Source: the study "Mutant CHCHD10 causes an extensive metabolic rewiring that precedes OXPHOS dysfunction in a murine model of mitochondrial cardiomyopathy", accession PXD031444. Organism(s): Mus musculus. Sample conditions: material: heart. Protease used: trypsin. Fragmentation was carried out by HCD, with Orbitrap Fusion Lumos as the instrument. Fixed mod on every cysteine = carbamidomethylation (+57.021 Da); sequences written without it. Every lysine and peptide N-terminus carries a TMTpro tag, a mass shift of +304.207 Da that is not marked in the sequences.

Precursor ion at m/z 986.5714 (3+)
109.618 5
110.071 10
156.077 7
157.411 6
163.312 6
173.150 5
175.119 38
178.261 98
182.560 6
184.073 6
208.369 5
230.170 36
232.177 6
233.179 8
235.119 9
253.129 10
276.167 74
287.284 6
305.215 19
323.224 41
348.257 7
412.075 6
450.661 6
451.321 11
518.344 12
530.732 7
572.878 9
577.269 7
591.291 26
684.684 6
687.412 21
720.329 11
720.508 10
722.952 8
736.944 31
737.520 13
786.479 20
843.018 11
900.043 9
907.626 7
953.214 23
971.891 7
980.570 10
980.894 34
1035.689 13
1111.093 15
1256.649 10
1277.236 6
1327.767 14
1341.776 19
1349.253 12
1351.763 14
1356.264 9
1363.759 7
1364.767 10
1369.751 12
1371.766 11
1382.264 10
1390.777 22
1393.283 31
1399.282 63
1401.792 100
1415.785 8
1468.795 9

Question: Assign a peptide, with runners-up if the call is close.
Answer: KAVQHSNVVINLIGREWETR
Estimated probability: 0.99
Could also be: -

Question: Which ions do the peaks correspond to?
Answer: imm(H) = 110.071 | y1 = 175.119 | y2 = 276.167 | whole tag = 305.215 | b4²⁺ = 518.344 | y4 = 591.291 | b7²⁺ = 687.412 | y5 = 720.329 | b8²⁺ = 736.944 | b1 = 737.520 | b9²⁺ = 786.479 | b10²⁺ = 843.018 | b11²⁺ = 900.043 | b3 = 907.626 | prec-H2O³⁺ = 980.570 | prec-NH3³⁺ = 980.894 | b4 = 1035.689 | y19²⁺ = 1111.093 | y10-NH3 = 1256.649 | b17²⁺ = 1277.236 | b18²⁺ = 1341.776 | y12-NH3 = 1468.795

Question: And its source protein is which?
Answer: NADH dehydrogenase [ubiquinone] 1 alpha subcomplex subunit 9, mitochondrial (Ndufa9, Q9DC69), residues 118 to 137.

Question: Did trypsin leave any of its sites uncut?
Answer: Missed sites: 2, after K1 and R15.